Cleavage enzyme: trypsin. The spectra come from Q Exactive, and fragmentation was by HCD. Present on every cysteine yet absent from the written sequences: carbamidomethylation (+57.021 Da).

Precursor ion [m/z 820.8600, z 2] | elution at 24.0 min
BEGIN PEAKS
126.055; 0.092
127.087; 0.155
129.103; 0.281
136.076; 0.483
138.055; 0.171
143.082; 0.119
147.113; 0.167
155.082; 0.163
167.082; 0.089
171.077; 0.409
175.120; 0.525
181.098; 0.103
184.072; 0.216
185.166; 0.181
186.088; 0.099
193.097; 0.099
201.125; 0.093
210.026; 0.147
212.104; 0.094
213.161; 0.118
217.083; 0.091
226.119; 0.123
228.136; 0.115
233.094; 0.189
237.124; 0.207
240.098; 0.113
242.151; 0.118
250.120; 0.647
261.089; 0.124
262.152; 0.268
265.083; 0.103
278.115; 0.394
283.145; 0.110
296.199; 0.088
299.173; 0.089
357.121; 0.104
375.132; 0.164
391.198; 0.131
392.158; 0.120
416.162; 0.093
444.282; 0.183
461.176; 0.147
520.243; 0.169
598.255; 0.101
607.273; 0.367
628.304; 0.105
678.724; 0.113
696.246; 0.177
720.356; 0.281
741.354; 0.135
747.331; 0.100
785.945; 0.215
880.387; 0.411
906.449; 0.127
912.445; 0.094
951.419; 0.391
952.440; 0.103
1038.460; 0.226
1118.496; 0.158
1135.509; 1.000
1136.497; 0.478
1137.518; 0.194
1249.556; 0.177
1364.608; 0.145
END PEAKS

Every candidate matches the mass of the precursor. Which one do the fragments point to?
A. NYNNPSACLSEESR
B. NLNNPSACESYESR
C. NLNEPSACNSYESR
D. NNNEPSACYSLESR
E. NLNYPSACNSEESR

Answer: A
Matched b and y ion counts: 13 for A, 4 for B, 4 for C, 3 for D and 6 for E.

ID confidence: high
Fragment ions:
mz,ion
175.120,y1
262.152,y2
391.198,y3
520.243,y4
607.273,y5
720.356,y6
880.387,y7
951.419,y8
1038.460,y9
1135.509,y10
1249.556,y11
278.115,b2
392.158,b3
261.089,b2-NH3
375.132,b3-NH3
250.120,a2
201.125,int(LS)
212.104,int(NP)
217.083,int(SE)
416.162,int(PSAC)
136.076,imm Y